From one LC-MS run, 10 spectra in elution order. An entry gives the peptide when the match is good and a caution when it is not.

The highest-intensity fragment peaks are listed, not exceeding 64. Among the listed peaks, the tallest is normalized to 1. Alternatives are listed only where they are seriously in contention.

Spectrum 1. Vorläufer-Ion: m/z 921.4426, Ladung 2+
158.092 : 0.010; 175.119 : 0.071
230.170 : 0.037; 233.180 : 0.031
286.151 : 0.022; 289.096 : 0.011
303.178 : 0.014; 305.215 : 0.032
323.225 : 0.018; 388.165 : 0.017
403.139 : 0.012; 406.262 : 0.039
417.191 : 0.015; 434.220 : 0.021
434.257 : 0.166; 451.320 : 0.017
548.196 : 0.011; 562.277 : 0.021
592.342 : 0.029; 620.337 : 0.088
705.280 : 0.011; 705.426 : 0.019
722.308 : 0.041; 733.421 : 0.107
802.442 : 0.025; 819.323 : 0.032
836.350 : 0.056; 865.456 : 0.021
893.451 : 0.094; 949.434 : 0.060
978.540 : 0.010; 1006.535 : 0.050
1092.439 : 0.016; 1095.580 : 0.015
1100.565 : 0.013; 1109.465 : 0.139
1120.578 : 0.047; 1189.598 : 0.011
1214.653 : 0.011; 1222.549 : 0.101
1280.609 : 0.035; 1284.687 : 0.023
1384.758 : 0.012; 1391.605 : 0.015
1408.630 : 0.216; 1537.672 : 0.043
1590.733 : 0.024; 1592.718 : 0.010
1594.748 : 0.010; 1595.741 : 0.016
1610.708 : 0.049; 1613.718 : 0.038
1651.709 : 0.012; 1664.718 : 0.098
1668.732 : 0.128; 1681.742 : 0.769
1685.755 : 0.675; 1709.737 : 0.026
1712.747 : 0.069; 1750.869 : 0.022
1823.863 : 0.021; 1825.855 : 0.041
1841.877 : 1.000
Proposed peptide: [+304.2071]-EWLC[+57.0215]LNC[+57.0215]QMQR
Conf.: firm, 99%
Alternative assignments: n/a
What each peak is: y1 175.119 | y2 303.178 | y3 434.220 | y4 562.277 | y5 722.308 | y6 836.350 | y7 949.434 | y8 1109.465 | y9 1222.549 | y10 1408.630 | b1 434.257 | b2 620.337 | b3 733.421 | b4 893.451 | b5 1006.535 | b6 1120.578 | b7 1280.609 | y1-NH3 158.092 | y2-NH3 286.151 | y3-NH3 417.191 | y5-NH3 705.280 | y6-NH3 819.323 | y8-NH3 1092.439 | y10-NH3 1391.605 | a1 406.262 | a2 592.342 | a3 705.426 | a4 865.456 | a5 978.540 | parent 1841.877 | internal C[+57.0215]LN 388.165 | internal NC[+57.0215]Q 403.139 | internal C[+57.0215]LNC[+57.0215] 548.196 | whole tag 305.215

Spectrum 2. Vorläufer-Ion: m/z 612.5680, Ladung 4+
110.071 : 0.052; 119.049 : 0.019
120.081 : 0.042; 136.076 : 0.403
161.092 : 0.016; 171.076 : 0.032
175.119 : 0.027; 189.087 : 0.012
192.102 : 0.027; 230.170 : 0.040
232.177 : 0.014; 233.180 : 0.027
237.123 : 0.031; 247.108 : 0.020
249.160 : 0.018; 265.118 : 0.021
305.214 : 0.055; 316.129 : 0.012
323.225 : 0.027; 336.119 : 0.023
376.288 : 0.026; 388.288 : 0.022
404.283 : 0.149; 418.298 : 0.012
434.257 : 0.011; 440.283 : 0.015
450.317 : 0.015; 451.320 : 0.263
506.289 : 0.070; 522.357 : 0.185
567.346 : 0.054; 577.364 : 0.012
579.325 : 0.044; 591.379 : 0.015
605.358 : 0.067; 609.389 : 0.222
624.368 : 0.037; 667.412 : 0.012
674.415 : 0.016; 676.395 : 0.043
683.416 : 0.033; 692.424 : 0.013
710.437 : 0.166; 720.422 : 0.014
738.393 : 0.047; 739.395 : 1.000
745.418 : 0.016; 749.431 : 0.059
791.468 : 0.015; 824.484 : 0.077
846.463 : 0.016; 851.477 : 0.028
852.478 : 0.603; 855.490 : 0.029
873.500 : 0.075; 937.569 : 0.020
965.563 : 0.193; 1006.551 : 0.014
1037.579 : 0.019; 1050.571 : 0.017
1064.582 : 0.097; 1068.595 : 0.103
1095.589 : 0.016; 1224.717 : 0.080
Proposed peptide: [+304.2071]-SNVASTAAC[+57.0215]SSASSLGLGLAYR
Conf.: good, 90%
Alternative assignments: n/a
What each peak is: y1 175.119 | y5 579.325 | y7 749.431 | b2 506.289 | b3 605.358 | b4 676.395 | b8 1006.551 | b5-H2O 745.418 | b6-H2O 846.463 | a3 577.364 | immonium Y 136.076 | whole tag 305.214
Probable co-eluting peptide: [+304.2071]-VYGDIIYTSAK[+304.2071] [z=3] - y1 451.320 | y2 522.357 | b2 567.346 | y3 609.389 | b3 624.368 | y4 710.437 | b4 739.395 | b5 852.478 | y5 873.500 | b6 965.563

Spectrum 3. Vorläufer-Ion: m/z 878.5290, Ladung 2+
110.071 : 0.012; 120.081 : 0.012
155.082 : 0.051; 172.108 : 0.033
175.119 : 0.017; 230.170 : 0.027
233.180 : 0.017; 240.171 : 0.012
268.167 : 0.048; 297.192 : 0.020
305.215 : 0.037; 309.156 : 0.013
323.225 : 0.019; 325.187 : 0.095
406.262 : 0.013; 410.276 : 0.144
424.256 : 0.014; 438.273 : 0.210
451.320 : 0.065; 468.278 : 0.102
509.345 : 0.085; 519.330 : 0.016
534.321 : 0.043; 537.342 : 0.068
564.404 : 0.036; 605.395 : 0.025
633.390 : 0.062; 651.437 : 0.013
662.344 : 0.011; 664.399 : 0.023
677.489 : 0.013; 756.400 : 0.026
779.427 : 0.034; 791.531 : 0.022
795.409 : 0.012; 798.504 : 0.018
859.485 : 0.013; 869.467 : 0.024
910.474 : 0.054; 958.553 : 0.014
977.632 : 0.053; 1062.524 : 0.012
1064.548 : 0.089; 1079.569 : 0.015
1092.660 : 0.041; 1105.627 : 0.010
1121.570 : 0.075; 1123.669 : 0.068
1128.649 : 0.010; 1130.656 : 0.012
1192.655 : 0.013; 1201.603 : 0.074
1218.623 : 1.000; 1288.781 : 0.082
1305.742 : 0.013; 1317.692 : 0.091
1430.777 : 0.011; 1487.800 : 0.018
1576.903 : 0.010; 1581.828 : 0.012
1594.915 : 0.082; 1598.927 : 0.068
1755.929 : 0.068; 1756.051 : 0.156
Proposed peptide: [+304.2071]-TQVPEVFLSK[+304.2071]
Conf.: fair, 80%
Alternative assignments: [+304.2071]-TQVPEVFSLK[+304.2071] - speculative, 10%
These differ by one swap of neighbours.
What each peak is for the first candidate: y1 451.320 | y3 651.437 | y4 798.504 | y7 1123.669 | b1 406.262 | b2 534.321 | b3 633.390 | b5 859.485 | b6 958.553 | b7 1105.627 | b9 1305.742 | a3 605.395 | parent 1756.051 | immonium F 120.081 | whole tag 305.215

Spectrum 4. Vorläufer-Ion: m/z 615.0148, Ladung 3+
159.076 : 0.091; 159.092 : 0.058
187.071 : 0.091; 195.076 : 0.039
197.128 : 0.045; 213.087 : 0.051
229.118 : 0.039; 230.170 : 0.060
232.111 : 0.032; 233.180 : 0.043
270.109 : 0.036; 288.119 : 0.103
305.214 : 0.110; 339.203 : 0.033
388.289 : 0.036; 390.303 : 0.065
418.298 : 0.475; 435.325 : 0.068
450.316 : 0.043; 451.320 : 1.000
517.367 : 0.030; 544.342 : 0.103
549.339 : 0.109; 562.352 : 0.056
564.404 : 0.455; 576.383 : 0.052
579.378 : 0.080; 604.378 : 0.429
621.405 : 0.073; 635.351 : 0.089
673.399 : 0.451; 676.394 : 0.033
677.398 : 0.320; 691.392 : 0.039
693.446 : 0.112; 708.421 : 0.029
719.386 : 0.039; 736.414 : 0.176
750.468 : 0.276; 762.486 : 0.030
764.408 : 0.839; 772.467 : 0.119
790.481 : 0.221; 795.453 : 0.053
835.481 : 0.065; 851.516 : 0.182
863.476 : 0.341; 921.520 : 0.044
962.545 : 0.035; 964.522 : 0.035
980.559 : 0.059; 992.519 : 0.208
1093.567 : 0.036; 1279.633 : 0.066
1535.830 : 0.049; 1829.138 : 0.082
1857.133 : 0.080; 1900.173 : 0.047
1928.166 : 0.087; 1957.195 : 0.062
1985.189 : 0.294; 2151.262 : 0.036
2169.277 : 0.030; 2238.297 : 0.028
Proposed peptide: [+304.2071]-LWC[+57.0215]VETGEIK[+304.2071]
Conf.: firm, 99%
Alternative assignments: n/a
What each peak is: y1 451.320 | y2 564.404 | y3 693.446 | y4 750.468 | y5 851.516 | y6 980.559 | b1 418.298 | b2 604.378 | b3 764.408 | b4 863.476 | b5 992.519 | b6 1093.567 | b8 1279.633 | y6-H2O 962.545 | a1 390.303 | a2 576.383 | a3 736.414 | a4 835.481 | a5 964.522 | internal TG 159.076 | internal GE 187.071 | internal VE 229.118 | internal ETG-H2O 270.109 | internal ETG 288.119 | immonium W 159.092 | whole tag 305.214

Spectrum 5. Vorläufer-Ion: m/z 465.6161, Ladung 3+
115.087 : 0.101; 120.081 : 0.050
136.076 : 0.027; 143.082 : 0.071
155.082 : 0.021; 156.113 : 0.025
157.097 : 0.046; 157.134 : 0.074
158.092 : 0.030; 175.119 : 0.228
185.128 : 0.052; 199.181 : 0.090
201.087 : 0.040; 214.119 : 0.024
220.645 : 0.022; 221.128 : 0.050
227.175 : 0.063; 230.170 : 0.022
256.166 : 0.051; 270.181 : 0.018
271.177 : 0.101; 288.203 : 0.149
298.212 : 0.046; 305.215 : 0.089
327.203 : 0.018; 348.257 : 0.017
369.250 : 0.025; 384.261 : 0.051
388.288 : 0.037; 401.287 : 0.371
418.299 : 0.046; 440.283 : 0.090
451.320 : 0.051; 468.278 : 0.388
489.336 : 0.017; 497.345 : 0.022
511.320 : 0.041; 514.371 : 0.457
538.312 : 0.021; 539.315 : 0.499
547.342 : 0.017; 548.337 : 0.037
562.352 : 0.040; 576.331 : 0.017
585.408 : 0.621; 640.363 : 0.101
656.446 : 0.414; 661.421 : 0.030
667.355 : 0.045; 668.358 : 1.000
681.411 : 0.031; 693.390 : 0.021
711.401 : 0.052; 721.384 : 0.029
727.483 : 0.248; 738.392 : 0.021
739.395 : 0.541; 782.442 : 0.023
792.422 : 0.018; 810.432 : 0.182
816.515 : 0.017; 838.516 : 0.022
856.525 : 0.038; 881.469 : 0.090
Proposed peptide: [+304.2071]-YAEAAALLIR
Conf.: firm, 99%
Alternative assignments: n/a
What each peak is: y1 175.119 | y2 288.203 | y3 401.287 | y4 514.371 | y5 585.408 | y6 656.446 | y7 727.483 | y8 856.525 | b1 468.278 | b2 539.315 | b3 668.358 | b4 739.395 | b5 810.432 | b6 881.469 | y1-NH3 158.092 | y2-NH3 271.177 | y3-NH3 384.261 | y4-NH3 497.345 | y8-H2O 838.516 | b4-H2O 721.384 | b5-H2O 792.422 | a1 440.283 | a2 511.320 | a3 640.363 | a4 711.401 | a5 782.442 | internal AA-CO 115.087 | internal AA 143.082 | internal AL-CO 157.134 | internal AL 185.128 | internal LL-CO 199.181 | internal AE 201.087 | internal AAA 214.119 | internal LL 227.175 | internal AAL 256.166 | internal ALL 298.212 | internal AAAL 327.203 | internal AALL 369.250 | immonium Y 136.076 | whole tag 305.215

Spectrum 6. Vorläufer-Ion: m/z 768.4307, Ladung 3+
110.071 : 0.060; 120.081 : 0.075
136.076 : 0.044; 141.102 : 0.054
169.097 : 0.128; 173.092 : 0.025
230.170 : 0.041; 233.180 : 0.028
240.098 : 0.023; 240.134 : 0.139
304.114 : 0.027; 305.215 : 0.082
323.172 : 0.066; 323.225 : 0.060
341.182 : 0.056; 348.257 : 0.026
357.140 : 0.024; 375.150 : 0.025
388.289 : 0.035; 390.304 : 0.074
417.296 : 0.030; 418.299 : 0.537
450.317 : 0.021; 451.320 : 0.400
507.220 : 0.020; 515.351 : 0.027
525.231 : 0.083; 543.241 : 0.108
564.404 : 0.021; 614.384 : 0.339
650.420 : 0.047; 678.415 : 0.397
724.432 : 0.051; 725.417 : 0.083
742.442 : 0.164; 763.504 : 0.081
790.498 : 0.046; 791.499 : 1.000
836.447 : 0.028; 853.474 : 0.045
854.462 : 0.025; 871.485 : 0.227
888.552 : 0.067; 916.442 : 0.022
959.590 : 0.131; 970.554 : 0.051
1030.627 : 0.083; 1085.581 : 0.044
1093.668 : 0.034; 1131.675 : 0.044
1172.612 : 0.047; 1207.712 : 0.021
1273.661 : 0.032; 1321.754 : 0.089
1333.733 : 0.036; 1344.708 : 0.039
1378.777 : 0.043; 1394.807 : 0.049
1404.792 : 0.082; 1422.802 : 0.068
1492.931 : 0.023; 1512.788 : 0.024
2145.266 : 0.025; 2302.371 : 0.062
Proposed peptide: [+304.2071]-IPYLPAATSDVEQYK[+304.2071]
Conf.: firm, 99%
Alternative assignments: n/a
What each peak is: y1 451.320 | y2 614.384 | y3 742.442 | y4 871.485 | y5 970.554 | y6 1085.581 | y7 1172.612 | y8 1273.661 | y9 1344.708 | y11 1512.788 | b1 418.299 | b2 515.351 | b3 678.415 | b4 791.499 | b5 888.552 | b6 959.590 | b7 1030.627 | b8 1131.675 | b10 1333.733 | y3-H2O 724.432 | y3-NH3 725.417 | y4-H2O 853.474 | y4-NH3 854.462 | a1 390.304 | a3 650.420 | a4 763.504 | internal PA-CO 141.102 | internal PA 169.097 | internal AT 173.092 | internal PAA 240.134 | internal TSD 304.114 | internal PAAT 341.182 | internal ATSD 375.150 | internal PAATSD 543.241 | immonium Y 136.076 | whole tag 305.215

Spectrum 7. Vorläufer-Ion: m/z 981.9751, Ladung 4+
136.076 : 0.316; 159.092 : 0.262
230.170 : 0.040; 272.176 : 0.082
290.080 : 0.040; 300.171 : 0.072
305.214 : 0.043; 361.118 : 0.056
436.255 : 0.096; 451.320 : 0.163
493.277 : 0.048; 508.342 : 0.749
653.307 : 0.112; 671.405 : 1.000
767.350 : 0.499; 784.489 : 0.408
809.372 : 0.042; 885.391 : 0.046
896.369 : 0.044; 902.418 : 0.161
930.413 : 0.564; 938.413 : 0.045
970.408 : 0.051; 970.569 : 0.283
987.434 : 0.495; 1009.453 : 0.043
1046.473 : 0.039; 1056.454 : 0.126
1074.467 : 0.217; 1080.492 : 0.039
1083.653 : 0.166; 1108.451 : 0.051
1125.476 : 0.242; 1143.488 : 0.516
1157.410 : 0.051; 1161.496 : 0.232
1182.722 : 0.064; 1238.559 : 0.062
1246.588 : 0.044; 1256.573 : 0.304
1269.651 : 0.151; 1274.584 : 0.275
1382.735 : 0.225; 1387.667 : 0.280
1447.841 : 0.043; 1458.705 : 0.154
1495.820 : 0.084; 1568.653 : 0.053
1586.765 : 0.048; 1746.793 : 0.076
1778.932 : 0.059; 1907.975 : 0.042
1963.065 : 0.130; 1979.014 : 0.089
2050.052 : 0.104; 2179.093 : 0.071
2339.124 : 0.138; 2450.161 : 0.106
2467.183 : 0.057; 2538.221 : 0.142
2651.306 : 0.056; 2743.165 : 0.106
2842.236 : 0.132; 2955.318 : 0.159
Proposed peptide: [+304.2071]-MGC[+57.0215]NYGSSLLAQC[+57.0215]EAAENGC[+57.0215]HQVLWLYGK[+304.2071]
Conf.: firm, 99%
Alternative assignments: n/a
What each peak is: y1 451.320 | y2 508.342 | y3 671.405 | y4 784.489 | y5 970.569 | y6 1083.653 | y7 1182.722 | y9 1447.841 | y12 1778.932 | y13 1907.975 | y14 1979.014 | y15 2050.052 | y16 2179.093 | y17 2339.124 | y18 2467.183 | y19 2538.221 | y20 2651.306 | b1 436.255 | b2 493.277 | b3 653.307 | b4 767.350 | b5 930.413 | b6 987.434 | b7 1074.467 | b8 1161.496 | b9 1274.584 | b10 1387.667 | b11 1458.705 | b12 1586.765 | b13 1746.793 | b22 2743.165 | b23 2842.236 | b24 2955.318 | y18-NH3 2450.161 | b6-NH3 970.408 | b7-H2O 1056.454 | b8-H2O 1143.488 | b9-H2O 1256.573 | a5 902.418 | a7 1046.473 | a9 1246.588 | internal LW-CO 272.176 | internal C[+57.0215]E 290.080 | internal LW 300.171 | internal C[+57.0215]EA 361.118 | immonium Y 136.076 | immonium W 159.092 | whole tag 305.214

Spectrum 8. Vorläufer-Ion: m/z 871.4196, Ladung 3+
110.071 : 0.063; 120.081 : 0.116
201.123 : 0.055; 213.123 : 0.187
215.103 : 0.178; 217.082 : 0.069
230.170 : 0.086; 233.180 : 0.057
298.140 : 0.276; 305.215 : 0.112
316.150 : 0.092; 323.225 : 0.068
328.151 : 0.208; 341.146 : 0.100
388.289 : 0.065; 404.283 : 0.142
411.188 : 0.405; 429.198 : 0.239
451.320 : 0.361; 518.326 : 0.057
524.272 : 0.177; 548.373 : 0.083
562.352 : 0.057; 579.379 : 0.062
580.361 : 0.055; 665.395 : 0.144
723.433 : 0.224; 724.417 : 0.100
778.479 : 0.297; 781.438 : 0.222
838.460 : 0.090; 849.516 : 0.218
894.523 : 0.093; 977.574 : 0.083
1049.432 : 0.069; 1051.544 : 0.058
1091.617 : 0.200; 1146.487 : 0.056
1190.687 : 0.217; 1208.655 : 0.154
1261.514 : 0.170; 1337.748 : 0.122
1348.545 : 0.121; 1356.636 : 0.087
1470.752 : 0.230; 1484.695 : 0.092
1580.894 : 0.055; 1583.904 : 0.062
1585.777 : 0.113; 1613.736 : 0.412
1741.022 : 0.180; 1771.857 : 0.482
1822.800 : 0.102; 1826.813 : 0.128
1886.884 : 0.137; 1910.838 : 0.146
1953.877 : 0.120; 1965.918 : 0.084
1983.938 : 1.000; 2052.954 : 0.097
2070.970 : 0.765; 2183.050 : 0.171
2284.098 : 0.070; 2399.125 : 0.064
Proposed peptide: [+42.0106]-AVDTLSPDWDFDRVDDGSQK[+304.2071]
Conf.: firm, 99%
Alternative assignments: n/a
What each peak is: y1 451.320 | y2 579.379 | y4 723.433 | y5 838.460 | y8 1208.655 | y10 1470.752 | y11 1585.777 | y12 1771.857 | y13 1886.884 | y14 1983.938 | y15 2070.970 | b2 213.123 | b3 328.151 | b4 429.198 | y2-NH3 562.352 | y14-H2O 1965.918 | y15-H2O 2052.954 | b4-H2O 411.188 | b5-H2O 524.272 | internal LS 201.123 | internal VD 215.103 | internal DT 217.082 | internal VDT-H2O 298.140 | internal VDT 316.150 | immonium F 120.081 | whole tag 305.215

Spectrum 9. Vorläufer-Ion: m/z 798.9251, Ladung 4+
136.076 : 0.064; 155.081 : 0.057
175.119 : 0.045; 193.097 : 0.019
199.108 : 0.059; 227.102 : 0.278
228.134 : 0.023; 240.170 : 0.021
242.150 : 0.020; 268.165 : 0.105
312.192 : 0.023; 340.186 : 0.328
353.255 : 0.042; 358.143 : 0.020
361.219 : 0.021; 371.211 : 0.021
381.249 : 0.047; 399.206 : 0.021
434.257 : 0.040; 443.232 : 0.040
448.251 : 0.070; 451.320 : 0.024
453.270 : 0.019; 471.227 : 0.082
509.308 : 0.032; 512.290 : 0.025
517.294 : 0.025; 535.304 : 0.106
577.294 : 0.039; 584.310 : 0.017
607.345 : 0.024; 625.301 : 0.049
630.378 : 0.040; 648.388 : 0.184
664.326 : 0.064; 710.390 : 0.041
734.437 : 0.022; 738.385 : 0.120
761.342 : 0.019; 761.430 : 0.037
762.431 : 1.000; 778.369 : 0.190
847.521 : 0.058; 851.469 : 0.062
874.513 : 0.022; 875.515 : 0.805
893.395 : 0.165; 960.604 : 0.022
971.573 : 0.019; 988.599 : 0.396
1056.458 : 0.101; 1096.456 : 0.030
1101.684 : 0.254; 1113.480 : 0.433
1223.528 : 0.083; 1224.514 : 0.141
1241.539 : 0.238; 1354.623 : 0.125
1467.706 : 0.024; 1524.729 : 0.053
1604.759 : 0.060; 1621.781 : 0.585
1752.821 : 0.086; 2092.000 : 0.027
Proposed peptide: [+304.2071]-ETLNLLLPEIMPGLIQGYDNSESSVR
Conf.: firm, 99%
Alternative assignments: n/a
What each peak is: y1 175.119 | y3 361.219 | y4 448.251 | y5 577.294 | y6 664.326 | y7 778.369 | y8 893.395 | y9 1056.458 | y10 1113.480 | y11 1241.539 | y12 1354.623 | y13 1467.706 | y14 1524.729 | y15 1621.781 | y16 1752.821 | y19 2092.000 | b1 434.257 | b2 535.304 | b3 648.388 | b4 762.431 | b5 875.515 | b6 988.599 | b7 1101.684 | y7-NH3 761.342 | y10-NH3 1096.456 | y11-H2O 1223.528 | y11-NH3 1224.514 | y15-NH3 1604.759 | b2-H2O 517.294 | b3-H2O 630.378 | b6-NH3 971.573 | a4 734.437 | a5 847.521 | a6 960.604 | internal PG 155.081 | internal PE-CO 199.108 | internal PE 227.102 | internal LN 228.134 | internal IQ 242.150 | internal PGL 268.165 | internal LPE 340.186 | internal PGLI 381.249 | internal IMPG 399.206 | internal LLPE 453.270 | internal PEIM 471.227 | internal PGLIQ 509.308 | internal PEIMPG 625.301 | immonium Y 136.076

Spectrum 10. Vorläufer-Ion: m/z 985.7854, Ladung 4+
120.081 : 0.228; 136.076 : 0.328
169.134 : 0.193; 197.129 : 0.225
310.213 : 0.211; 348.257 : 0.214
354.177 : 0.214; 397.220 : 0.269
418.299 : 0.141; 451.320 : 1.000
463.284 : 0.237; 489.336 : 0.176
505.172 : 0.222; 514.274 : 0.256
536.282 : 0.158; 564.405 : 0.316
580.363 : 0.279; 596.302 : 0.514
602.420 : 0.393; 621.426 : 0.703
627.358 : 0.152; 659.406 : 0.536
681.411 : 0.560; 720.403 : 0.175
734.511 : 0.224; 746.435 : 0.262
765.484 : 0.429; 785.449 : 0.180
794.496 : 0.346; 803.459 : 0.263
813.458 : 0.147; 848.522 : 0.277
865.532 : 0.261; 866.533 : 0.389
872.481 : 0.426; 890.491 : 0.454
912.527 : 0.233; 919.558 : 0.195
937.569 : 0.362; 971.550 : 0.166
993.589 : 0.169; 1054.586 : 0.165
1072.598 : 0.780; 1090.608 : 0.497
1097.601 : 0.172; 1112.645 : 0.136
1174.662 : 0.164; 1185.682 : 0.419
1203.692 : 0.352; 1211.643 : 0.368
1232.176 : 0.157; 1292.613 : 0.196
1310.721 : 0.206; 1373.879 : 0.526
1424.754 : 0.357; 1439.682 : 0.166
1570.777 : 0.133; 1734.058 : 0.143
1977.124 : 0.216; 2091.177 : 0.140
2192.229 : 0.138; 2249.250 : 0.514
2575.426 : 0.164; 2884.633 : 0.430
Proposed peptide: [+304.2071]-SAPVSGSVTIPVLFNESTMAQLNGELQALTEK[+304.2071]
Conf.: good, 90%
Alternative assignments: n/a
What each peak is: y1 451.320 | y2 580.363 | y3 681.411 | y4 794.496 | y5 865.532 | y6 993.589 | b2 463.284 | b4 659.406 | b5 746.435 | b6 803.459 | b7 890.491 | b9 1090.608 | b10 1203.692 | b6-H2O 785.449 | b7-H2O 872.481 | b8-H2O 971.550 | b9-H2O 1072.598 | b10-H2O 1185.682 | internal IPV 310.213 | immonium F 120.081

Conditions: The sample analysed here came from Rattus norvegicus. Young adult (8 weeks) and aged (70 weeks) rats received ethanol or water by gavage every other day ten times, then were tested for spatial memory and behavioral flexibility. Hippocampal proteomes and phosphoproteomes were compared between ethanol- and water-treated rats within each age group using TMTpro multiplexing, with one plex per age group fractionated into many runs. Sample details: material: hippocampus; time: aged (70 weeks old at start); tmt mix: ethanol gavage and water gavage rats; fraction: 9. Proteins were cut into peptides with trypsin. For these measurements the instrument was Q Exactive HF.